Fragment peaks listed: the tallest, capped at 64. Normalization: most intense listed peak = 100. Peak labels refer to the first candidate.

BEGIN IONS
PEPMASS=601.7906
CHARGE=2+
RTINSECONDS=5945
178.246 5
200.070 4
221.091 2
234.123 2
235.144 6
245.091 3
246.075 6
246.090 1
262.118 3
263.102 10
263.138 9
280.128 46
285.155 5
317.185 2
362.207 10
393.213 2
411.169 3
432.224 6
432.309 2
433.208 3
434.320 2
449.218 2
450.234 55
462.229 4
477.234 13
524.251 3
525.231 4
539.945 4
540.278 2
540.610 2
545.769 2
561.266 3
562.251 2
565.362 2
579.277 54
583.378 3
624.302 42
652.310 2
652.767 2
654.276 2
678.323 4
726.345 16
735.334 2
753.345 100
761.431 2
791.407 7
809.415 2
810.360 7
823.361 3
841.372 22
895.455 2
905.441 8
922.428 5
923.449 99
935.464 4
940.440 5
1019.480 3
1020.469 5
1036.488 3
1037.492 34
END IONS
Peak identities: 280.128 [y2]; 393.213 [y3]; 450.234 [y4]; 579.277 [y5]; 726.345 [y6]; 841.372 [y7]; 940.440 [y8]; 263.138 [b2]; 362.207 [b3]; 477.234 [b4]; 624.302 [b5]; 753.345 [b6]; 810.360 [b7]; 923.449 [b8]; 1037.492 [b9]; 262.118 [y2-18]; 263.102 [y2-17]; 432.224 [y4-18]; 433.208 [y4-17]; 561.266 [y5-18]; 562.251 [y5-17]; 823.361 [y7-18]; 922.428 [y8-18]; 735.334 [b6-18]; 905.441 [b8-18]; 1019.480 [b9-18]; 1020.469 [b9-17]; 235.144 [a2]; 895.455 [a8]; 285.155 [internal GIN]; 525.231 [internal YVDF]
Candidate: VYVDFEGINF (99%)
Mods: none; Chemical formula: C58H79N11O17; Monoisotopic mass: 1201.5655 Da; Intensity explained: 88%; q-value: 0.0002; Protein: Histone-lysine N-methyltransferase 2B (KMT2B, Q9UMN6); Protein's organism: Homo sapiens; Order not fixed by the main ion series: V1-Y2
Apparently also in the isolation window: VYWTQLNMF/2 at m/z 601.29, with 411.169 [y3]; 449.218 [b3]; 524.251 [y4]; 652.310 [y5]; 678.323 [b5]; 791.407 [b6]; 1036.488 [b8]

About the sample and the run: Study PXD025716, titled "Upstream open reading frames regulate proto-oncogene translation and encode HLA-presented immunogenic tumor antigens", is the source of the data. Organism of origin: Homo sapiens. Sample conditions: material: CD34-enriched hematopoietic progenitor cells from mobilized blood; clinical group: benign (no hematological malignancy); extract: HLA class I peptides (W6/32 immunoaffinity); method: nano-LC-MS/MS, Orbitrap Fusion Lumos, CID, positive. Digestion enzyme: none used. The technique used to fragment the peptides was CID.